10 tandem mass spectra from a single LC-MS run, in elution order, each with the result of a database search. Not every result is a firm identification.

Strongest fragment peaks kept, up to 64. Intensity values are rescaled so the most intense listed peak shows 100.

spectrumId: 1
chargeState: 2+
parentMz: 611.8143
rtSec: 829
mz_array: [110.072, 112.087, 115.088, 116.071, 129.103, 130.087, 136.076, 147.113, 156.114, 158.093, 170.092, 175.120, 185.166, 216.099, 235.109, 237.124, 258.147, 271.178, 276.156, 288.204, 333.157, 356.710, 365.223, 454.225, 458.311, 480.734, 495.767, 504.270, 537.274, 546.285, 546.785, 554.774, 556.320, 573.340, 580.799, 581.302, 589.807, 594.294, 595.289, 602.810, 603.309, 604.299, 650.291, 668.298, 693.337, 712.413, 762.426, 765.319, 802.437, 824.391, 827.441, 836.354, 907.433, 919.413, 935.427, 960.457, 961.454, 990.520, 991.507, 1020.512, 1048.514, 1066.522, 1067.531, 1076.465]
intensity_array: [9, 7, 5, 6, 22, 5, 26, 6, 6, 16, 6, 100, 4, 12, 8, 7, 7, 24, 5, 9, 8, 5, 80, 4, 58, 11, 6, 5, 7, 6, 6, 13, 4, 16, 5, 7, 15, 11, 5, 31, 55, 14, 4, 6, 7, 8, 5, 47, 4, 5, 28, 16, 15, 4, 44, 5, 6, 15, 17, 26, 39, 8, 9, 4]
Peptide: GGTYDRDAVLR
Confidence: high, 99%
Bonds covered: 7 of 10; Residues the ladder does not order: G1-T3, Y4-D5
Fragment ions:
y1 175.120
y6²⁺ 365.223
y4 458.311
b7 765.319
b9 935.427
b10 1048.514
precursor-H2O²⁺ 602.810
y7-NH3 827.441
a10 1020.512
Imm-Y 136.076
y2-NH3 271.178
b8 836.354
y5 573.340
y1-NH3 158.093
a9 907.433
b3 216.099
y2 288.204
y6-NH3 712.413
Imm-R-NH3 112.087
y9-NH3²⁺ isotope 546.785
y9-NH3²⁺ 546.285
y6-NH3²⁺ 356.710
y8²⁺ 504.270
b6 650.291

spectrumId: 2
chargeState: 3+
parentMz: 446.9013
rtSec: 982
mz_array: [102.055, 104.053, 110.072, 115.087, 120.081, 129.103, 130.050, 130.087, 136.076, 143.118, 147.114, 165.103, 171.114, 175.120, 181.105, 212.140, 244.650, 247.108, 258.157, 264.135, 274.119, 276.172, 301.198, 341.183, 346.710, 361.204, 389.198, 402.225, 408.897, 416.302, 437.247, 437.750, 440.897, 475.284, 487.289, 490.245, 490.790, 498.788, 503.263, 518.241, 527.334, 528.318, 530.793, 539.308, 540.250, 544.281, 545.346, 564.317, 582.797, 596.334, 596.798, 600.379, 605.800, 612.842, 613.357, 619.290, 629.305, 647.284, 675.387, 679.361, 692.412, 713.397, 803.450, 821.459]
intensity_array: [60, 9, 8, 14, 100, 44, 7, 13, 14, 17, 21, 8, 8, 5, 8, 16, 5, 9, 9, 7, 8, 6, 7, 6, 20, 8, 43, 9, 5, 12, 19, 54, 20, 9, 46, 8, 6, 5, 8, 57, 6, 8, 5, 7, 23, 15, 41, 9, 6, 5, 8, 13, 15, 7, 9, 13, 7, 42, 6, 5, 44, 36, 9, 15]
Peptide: RTMEEFERLK
Confidence: high, 99%
Bonds covered: 8 of 9; Residues the ladder does not order: R1-T2
Fragment ions:
Imm-F 120.081
Imm-E 102.055
b4 518.241
y1-H2O 129.103
y5 692.412
b3 389.198
b5 647.284
y4 545.346
b8²⁺ 540.250
y1 147.114
precursor-H2O³⁺ 440.897
y5²⁺ 346.710
y6 821.459
y1-NH3 130.087
a5 619.290
y3 416.302
Imm-M 104.053
b2 258.157
y6-H2O²⁺ 402.225
y6-H2O 803.450
b9²⁺ 596.798
a3 361.204
a4 490.245
y4-NH3 528.318
y4-H2O 527.334
y9-H2O²⁺ 582.797
y5-NH3 675.387

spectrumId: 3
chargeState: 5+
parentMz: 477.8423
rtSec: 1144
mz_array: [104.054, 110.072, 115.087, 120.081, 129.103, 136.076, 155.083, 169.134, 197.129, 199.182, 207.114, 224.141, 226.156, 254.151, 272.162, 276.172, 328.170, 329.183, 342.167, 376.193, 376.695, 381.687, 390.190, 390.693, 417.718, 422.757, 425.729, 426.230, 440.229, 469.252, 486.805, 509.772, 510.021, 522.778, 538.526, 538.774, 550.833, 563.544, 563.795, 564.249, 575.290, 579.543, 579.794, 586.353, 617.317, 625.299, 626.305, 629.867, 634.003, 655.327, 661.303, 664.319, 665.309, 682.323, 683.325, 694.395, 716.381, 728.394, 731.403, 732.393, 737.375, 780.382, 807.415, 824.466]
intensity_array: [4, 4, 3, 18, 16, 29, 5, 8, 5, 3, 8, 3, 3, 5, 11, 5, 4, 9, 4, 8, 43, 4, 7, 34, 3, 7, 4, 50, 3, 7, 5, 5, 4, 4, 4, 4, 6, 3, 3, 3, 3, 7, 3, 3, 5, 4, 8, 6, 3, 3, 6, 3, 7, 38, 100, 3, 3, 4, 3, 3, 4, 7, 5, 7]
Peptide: AYDHHM(ox)LDQSAQKIVETARR
Confidence: fairly high, 90%
Bonds covered: 5 of 19; Residues the ladder does not order: A1-Q9, I14-R20
Fragment ions:
Imm-Y 136.076
a2 207.114
y7²⁺ 422.757
y11²⁺ 629.867
y9²⁺ 550.833
y8²⁺ 486.805
Imm-H 110.072
Imm-M 104.054
y10²⁺ 586.353

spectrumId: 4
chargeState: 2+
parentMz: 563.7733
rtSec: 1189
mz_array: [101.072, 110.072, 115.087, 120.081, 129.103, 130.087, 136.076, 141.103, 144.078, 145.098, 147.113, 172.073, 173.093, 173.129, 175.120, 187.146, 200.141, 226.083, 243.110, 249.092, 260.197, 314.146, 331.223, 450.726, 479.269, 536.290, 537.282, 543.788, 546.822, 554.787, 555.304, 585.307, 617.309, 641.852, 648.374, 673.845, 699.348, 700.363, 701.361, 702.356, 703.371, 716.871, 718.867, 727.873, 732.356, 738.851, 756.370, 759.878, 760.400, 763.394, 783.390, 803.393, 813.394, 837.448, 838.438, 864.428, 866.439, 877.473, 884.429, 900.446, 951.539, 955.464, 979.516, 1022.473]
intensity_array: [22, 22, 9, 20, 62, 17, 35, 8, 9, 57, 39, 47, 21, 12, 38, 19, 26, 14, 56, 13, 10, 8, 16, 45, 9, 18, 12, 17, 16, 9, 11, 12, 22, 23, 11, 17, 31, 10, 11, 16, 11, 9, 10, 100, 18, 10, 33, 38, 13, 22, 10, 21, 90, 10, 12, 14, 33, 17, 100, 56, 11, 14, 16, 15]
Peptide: NGAAGGYFVDR
Confidence: fairly high, 90%
Bonds covered: 7 of 10; Residues the ladder does not order: N1-G2, F8-D10
Fragment ions:
y8 884.429
y7 813.394
b3 243.110
b2 172.073
y1 175.120
Imm-Y 136.076
y6 756.370
y5 699.348
Imm-F 120.081
y4 536.290
y9 955.464
b3-NH3 226.083
a2 144.078
b4 314.146

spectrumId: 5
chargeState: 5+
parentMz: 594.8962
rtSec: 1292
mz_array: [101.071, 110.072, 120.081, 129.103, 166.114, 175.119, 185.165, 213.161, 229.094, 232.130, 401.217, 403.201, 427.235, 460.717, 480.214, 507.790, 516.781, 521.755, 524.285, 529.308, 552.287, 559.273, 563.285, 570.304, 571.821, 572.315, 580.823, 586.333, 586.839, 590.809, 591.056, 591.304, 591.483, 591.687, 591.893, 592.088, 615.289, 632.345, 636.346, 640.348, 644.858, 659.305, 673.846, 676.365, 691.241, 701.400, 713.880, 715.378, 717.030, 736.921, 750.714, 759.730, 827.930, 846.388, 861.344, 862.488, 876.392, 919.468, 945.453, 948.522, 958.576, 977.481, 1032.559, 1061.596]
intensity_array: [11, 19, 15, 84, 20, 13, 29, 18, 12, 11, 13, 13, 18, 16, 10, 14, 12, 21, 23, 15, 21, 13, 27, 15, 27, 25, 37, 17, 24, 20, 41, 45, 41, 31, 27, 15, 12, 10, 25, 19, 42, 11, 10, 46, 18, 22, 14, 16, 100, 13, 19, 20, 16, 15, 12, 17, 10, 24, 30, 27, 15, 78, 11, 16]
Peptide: VYRRDDDATHSPMFHQVEGLAVDRR
Confidence: fairly high, 90%
Bonds covered: 10 of 24; Residues the ladder does not order: V1-D6, A8-H10, P12-M13, V17-D23
Fragment ions:
precursor-NH3⁵⁺ 591.483
precursor-NH3⁵⁺ isotope 591.687
precursor-NH3⁵⁺ 2nd isotope 591.893
y10²⁺ 571.821
y14³⁺ 552.287
y2²⁺ 166.114
Imm-H 110.072
y11²⁺ 640.348
y11³⁺ 427.235
y14²⁺ 827.930
b7²⁺ 460.717
b14²⁺ 846.388
Imm-F 120.081
y12²⁺ 713.880
y9²⁺ 507.790
y1 175.119
b6²⁺ 403.201
b10²⁺ 615.289
Imm-Q 101.071
Likely co-fragmented peptide: KTPERDGYSAIQLGFGEKPER, charge 4, m/z 595.31; its peaks: y3 401.217, y4 529.308, y6 715.378, y8 919.468

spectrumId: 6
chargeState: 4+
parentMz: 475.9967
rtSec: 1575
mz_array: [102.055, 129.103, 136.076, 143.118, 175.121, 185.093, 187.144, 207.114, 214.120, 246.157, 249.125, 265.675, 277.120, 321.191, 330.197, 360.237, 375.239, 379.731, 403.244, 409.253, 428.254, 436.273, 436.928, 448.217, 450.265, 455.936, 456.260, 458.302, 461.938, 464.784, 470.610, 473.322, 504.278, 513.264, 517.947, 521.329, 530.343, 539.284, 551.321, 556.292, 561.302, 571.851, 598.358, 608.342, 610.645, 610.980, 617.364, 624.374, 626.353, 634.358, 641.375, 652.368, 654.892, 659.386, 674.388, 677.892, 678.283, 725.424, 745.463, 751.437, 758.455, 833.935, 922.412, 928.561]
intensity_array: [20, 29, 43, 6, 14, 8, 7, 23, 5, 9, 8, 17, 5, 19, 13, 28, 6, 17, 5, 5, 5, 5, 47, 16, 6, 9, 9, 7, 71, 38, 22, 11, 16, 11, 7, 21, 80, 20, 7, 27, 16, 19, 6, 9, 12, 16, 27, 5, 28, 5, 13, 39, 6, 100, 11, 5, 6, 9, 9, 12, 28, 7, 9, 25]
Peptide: AYDNYREPFKLESLR
Confidence: high, 99%
Bonds covered: 8 of 14; Residues the ladder does not order: N4-F9, S13-L14
Fragment ions:
Imm-Y 136.076
y13³⁺ 556.292
y5 617.364
a2 207.114
Imm-E 102.055
y4 504.278
y14³⁺ isotope 610.980
y1 175.121
y14³⁺ 610.645
y6 745.463
y13²⁺ 833.935
y12³⁺ 517.947
y3 375.239

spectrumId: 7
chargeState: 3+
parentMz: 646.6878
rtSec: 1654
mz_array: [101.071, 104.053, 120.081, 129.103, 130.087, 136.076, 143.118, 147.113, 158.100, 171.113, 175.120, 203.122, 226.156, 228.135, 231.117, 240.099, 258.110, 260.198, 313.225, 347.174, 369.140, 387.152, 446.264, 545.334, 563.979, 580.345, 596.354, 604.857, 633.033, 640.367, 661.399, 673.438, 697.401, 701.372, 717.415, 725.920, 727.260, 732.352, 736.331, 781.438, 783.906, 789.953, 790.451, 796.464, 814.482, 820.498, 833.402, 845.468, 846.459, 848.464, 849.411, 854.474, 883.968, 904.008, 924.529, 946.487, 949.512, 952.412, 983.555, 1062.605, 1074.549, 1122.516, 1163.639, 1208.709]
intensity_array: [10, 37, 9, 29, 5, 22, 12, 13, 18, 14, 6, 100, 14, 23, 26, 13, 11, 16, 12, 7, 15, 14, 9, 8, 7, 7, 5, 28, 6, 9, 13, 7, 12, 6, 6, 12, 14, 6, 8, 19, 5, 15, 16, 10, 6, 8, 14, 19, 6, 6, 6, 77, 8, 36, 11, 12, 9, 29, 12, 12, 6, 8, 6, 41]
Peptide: MVEQELPKYFKVGEIK
Confidence: high, 99%
Bonds covered: 12 of 15; Residues the ladder does not order: P7-K8, F10-K11, G13-E14
Fragment ions:
a2 203.122
y14²⁺ 854.474
y10 1208.709
Imm-M 104.053
y15²⁺ 904.008
y1-H2O 129.103
y10²⁺ 604.857
b2 231.117
Imm-Y 136.076
y13-NH3²⁺ 781.438
y14-H2O²⁺ 845.468
y13²⁺ isotope 790.451
y2 260.198
y13²⁺ 789.953
int(EQE-H2O) 369.140
int(PK) 226.156
int(EQE) 387.152
int(EQ-H2O) 240.099
y11²⁺ 661.399
y1 147.113
y8 983.555
y12²⁺ 725.920
int(EQ) 258.110
Imm-Q 101.071
Imm-F 120.081
y4 446.264
y7 820.498
y5 545.334
y12-NH3²⁺ 717.415
y1-NH3 130.087

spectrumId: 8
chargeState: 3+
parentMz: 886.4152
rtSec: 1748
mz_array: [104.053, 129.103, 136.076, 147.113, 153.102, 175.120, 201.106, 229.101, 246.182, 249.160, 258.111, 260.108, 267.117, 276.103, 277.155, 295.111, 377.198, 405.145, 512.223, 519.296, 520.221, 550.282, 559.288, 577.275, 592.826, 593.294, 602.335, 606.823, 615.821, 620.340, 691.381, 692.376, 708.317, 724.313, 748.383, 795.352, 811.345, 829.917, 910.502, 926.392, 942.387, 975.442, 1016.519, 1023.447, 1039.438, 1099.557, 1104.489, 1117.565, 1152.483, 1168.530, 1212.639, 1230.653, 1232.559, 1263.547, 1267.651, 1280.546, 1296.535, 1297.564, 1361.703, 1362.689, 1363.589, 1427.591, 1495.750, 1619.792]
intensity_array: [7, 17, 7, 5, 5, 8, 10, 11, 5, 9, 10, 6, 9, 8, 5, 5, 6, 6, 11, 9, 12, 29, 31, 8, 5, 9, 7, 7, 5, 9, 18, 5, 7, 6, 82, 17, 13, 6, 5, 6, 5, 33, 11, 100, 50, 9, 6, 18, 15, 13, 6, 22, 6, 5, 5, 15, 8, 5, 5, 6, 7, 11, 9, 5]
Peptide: KAFTATAGPGNTLM(ox)QEPMSMAEAMR
Confidence: fairly high, 85%
Also possible: KAFTATAGPGNTLMQEPMSM(ox)AEAMR (very low, 5%); KAFTATAGPGNTLMQEPM(ox)SMAEAMR (very low, 5%)
The peaks do not settle the modification site.
Bonds covered: 15 of 24; Residues the ladder does not order: K1-A5, G8-N11, A21-E22, A23-M24
Fragment ions, taking the likeliest candidate:
y9 1023.447
b12²⁺ 559.288
b12-H2O²⁺ 550.282
b13 1230.653
b12 1117.565
b7 691.381
y7 795.352
y11 1280.546
y10 1152.483
y9²⁺ 512.223
y12 1427.591
int(PM) 229.101
b11 1016.519
int(QE) 258.111
int(PM-CO) 201.106
b6 620.340
b12-H2O 1099.557
b5 519.296
int(M(ox)Q) 276.103
y1 175.120
y5 577.275
y6 708.317
y12-CH4SO 1363.589
b13-H2O²⁺ 606.823
Imm-M 104.053
b6-H2O 602.335
int(M(ox)QE) 405.145
y3 377.198
y8 926.392
b13-H2O 1212.639
b13²⁺ 615.821

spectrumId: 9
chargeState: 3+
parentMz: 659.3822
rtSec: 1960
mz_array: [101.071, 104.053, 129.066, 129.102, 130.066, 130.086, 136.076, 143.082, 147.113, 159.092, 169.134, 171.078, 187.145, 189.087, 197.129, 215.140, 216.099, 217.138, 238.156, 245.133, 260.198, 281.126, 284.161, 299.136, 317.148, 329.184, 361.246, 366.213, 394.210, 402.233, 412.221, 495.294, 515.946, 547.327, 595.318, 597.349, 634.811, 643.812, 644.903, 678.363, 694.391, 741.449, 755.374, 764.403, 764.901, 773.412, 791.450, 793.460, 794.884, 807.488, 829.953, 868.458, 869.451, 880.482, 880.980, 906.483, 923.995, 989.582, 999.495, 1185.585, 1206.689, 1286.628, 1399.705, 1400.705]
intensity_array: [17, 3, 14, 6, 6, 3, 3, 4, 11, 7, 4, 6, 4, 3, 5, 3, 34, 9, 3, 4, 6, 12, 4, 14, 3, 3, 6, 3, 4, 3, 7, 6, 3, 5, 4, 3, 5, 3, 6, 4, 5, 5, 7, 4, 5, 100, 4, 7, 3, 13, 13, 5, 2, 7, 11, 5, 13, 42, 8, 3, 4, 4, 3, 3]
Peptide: MILGGQAVASQLPLVSHVR
Confidence: low, 60%
Fragment ions:
Imm-Q 101.071
y7 807.488
a2 217.138
b2 245.133
y11 1206.689
Imm-M 104.053
y5 597.349

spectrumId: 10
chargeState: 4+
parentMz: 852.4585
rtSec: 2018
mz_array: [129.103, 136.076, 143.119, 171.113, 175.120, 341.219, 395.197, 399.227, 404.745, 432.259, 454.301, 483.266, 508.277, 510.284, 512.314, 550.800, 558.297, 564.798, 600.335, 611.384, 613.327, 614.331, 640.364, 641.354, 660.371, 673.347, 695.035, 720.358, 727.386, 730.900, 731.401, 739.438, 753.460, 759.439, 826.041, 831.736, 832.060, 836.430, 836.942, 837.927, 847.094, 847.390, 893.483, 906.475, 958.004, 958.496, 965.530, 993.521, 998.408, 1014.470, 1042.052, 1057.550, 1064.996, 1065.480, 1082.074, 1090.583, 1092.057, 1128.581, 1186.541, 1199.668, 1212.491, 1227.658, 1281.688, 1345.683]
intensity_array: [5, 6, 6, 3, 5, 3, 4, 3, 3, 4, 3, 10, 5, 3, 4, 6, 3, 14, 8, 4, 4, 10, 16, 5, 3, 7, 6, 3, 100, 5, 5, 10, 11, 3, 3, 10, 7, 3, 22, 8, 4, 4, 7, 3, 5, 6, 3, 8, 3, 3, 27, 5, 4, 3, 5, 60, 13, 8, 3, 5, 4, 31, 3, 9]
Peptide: GLGKFHPVEYVPPAELPDEEYPLILNTGRR
Confidence: fairly high, 90%
Bonds covered: 12 of 29; Residues the ladder does not order: G1-L2, G3-H6, P7-E9, P17-D18, E19-R29
Fragment ions:
y19³⁺ 727.386
y19²⁺ 1090.583
b11 1227.658
y18²⁺ 1042.052
y14²⁺ 836.942
b6 640.364
b10²⁺ 564.798
b9²⁺ 483.266
b11²⁺ 614.331
y17²⁺ 993.521
b10 1128.581
y15²⁺ 893.483
a2 143.119
Imm-Y 136.076
y18³⁺ 695.035
y12²⁺ isotope 731.401
y12²⁺ 730.900
a11 1199.668
y16²⁺ 958.004
int(PPAEL) 508.277
y1 175.120
int(PPAE) 395.197
b9 965.530
int(ILN) 341.219
int(KFHP) 510.284
b2 171.113
y14³⁺ 558.297

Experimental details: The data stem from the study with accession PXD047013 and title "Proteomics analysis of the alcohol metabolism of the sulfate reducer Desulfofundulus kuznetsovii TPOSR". The sample material stems from Desulfofundulus sp. TPOSR. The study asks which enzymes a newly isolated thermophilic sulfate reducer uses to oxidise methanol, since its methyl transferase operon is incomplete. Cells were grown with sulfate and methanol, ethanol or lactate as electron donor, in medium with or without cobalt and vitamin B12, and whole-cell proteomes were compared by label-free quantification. Experimental condition: strain: TPOSR (DSM 110707); genome: GCF_011393055.1; material: cells; treatment: lactate (20 mM) as electron donor; time: mid-exponential phase. Protease for the digest: trypsin. Data were collected with HCD fragmentation on Orbitrap Exploris 480.